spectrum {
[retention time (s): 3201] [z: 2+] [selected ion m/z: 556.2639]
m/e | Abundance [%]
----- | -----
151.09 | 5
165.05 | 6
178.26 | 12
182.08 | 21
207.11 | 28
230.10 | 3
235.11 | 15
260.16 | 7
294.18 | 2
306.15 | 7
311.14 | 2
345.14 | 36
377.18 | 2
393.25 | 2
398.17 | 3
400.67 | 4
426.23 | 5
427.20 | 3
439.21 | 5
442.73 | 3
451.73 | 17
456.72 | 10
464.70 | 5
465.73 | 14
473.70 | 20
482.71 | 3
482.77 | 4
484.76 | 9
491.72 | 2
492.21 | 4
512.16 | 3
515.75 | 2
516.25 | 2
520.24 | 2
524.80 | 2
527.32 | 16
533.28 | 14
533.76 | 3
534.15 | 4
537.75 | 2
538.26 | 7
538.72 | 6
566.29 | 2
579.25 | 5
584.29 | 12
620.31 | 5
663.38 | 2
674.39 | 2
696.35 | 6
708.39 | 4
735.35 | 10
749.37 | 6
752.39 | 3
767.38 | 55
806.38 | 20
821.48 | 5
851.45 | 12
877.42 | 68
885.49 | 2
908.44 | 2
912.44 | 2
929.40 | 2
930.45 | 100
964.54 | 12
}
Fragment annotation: 182.08 y1, 207.11 a2, 235.11 b2, 306.15 b3, 311.14 int FY, 345.14 y2, 377.18 b4, 398.17 int SFY, 439.21 y7 2+, 456.72 b8-H2O 2+, 465.73 b8 2+, 492.21 y3, 533.28 b5, 579.25 y4, 620.31 b6, 735.35 y5, 749.37 b7-H2O, 767.38 b7, 806.38 y6, 877.42 y7, 912.44 b8-H2O, 930.45 b8
Sequence: SFAARSFYY
Probability correct: 0.99
Modifications: none
Precursor mass error: -0.2 ppm
Cleavages seen: 7 of 8
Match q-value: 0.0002
Protein match: Fatty acid synthase (FASN, P49327)

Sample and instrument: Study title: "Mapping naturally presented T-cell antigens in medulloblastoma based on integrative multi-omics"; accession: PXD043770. The material is from Homo sapiens. Sample details: material: brain tumor tissue; clinical group: medulloblastoma; extract: HLA class I immunoprecipitation (W6/32). No protease step here; the peptides were measured undigested. Instrument used: Orbitrap Fusion Lumos. Fragmentation used: CID.